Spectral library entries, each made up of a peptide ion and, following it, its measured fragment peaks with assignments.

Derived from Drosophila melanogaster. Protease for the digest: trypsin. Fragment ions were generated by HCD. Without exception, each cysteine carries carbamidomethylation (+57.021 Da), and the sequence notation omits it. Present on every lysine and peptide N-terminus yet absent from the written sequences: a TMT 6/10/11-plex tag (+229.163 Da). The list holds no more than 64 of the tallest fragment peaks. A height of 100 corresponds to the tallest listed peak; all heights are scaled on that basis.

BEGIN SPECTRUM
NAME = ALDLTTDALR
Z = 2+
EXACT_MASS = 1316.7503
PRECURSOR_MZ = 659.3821
> 1160.627:4
> 959.524:17 (b7)
> 789.446:26 (y7)
> 745.422:6
> 743.451:15 (b5)
> 725.439:8 (b5-H2O)
> 642.403:23 (b4)
> 614.409:4 (a4)
> 529.318:79 (b3)
> 484.240:6
> 457.240:5 (y4-NH3)
> 414.291:20 (b2)
> 389.166:5 (internal TTDA)
> 376.276:9
> 375.200:4
> 372.189:4
> 369.176:6
> 359.240:54 (y3)
> 342.213:7 (y3-NH3)
> 324.203:7
> 318.129:6 (internal TTD)
> 301.207:36 (b1)
> 300.155:10 (internal DAL)
> 300.119:5 (internal TTD-H2O)
> 288.119:12 (internal TDA)
> 285.156:6
> 273.212:25 (a1)
> 272.125:4
> 271.176:13 (y2-NH3)
> 257.161:5
> 248.181:6
> 246.156:18
> 240.134:6
> 230.176:5
> 230.170:80 (intact tag)
> 229.129:6
> 229.118:13 (internal LD)
> 217.082:8 (internal TD)
> 214.119:9
> 201.123:10 (internal LD-CO)
> 199.071:4 (internal TD-H2O)
> 188.669:5
> 188.160:14
> 186.153:7
> 186.088:7
> 185.129:12 (internal AL)
> 185.092:6
> 183.113:4
> 176.160:6
> 175.119:100 (y1)
> 159.076:4
> 158.092:34 (y1-NH3)
> 157.134:18 (internal AL-CO)
> 157.108:6 (y1-H2O)
> 157.097:6
> 156.113:7
> 143.082:4
> 138.613:5
> 136.076:9
> 116.071:19
> 115.087:6
> 112.087:15 (immonium R-NH3)
> 106.127:5
> 106.125:5
END SPECTRUM
Match confidence: 99%

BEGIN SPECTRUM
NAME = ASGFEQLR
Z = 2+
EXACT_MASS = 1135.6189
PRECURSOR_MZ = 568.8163
> 981.509:14
> 979.498:26
> 978.501:24
> 961.474:7
> 849.430:13 (b6)
> 836.426:10 (y7)
> 749.395:9 (y6)
> 738.398:8
> 721.373:42 (b5)
> 693.376:24 (a5)
> 592.329:57 (b4)
> 564.334:50 (a4)
> 445.261:48 (b3)
> 433.297:8
> 427.250:7 (b3-H2O)
> 421.172:12 (internal SGFE)
> 416.262:11 (y3)
> 405.176:8 (internal FEQ)
> 399.235:7 (y3-NH3)
> 388.239:14 (b2)
> 381.224:9
> 376.276:15
> 353.182:8
> 335.406:6
> 334.139:9 (internal GFE)
> 308.161:6
> 301.973:14
> 301.207:19 (b1)
> 292.129:10 (internal SGF)
> 288.203:14 (y2)
> 277.118:14 (internal FE)
> 274.118:6 (internal SGF-H2O)
> 273.213:24 (a1)
> 271.176:12 (y2-NH3)
> 258.109:22 (internal EQ)
> 249.123:7 (internal FE-CO)
> 240.098:12 (internal EQ-H2O)
> 230.170:100 (intact tag)
> 225.098:6
> 214.155:10
> 205.097:11 (internal GF)
> 197.129:16
> 188.664:7
> 188.160:19
> 186.153:7
> 177.102:7 (internal GF-CO)
> 175.119:72 (y1)
> 171.076:7
> 160.757:7
> 158.092:51 (y1-NH3)
> 156.113:15
> 147.076:6
> 143.118:9
> 138.612:7
> 136.076:8
> 120.744:8
> 120.081:66 (immonium F)
> 116.071:15
> 115.087:15
> 112.087:9 (immonium R-NH3)
> 110.072:8
> 106.124:10
> 102.055:17 (immonium E)
> 101.071:15 (immonium Q)
END SPECTRUM
Match confidence: 99%